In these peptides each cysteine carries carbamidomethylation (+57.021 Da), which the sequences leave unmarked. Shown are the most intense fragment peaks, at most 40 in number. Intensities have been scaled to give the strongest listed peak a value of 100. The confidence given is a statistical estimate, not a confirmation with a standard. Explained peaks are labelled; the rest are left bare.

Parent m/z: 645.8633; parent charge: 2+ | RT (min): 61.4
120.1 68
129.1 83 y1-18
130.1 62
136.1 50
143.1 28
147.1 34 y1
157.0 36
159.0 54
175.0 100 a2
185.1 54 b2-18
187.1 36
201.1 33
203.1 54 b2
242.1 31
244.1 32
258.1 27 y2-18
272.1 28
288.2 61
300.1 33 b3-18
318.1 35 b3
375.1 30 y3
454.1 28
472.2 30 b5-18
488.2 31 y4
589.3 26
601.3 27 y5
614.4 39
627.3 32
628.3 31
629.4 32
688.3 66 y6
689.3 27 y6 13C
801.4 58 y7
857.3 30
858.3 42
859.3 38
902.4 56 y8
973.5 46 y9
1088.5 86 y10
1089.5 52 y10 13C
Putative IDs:
#1 TTDATISLLVEK (confidence 99%)
Elemental formula: C56H99N13O21 | Theoretical neutral mass: 1289.7078 Da | Precursor error: +3.3 ppm | Organism: Exaiptasia diaphana | Measured neutral mass: 1289.712 Da

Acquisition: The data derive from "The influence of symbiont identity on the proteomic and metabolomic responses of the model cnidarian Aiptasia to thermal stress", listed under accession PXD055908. The analysed material came from Exaiptasia diaphana. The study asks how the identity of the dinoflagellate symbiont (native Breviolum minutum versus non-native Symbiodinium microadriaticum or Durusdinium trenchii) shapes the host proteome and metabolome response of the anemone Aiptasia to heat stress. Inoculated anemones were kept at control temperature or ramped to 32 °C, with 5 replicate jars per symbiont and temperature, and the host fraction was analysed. Sample conditions: material: host tissue fraction (symbionts removed). Proteins were digested with trypsin. Data were collected with HCD fragmentation on Orbitrap Fusion Lumos. Expect fragment mass errors of up to 0.5 m/z.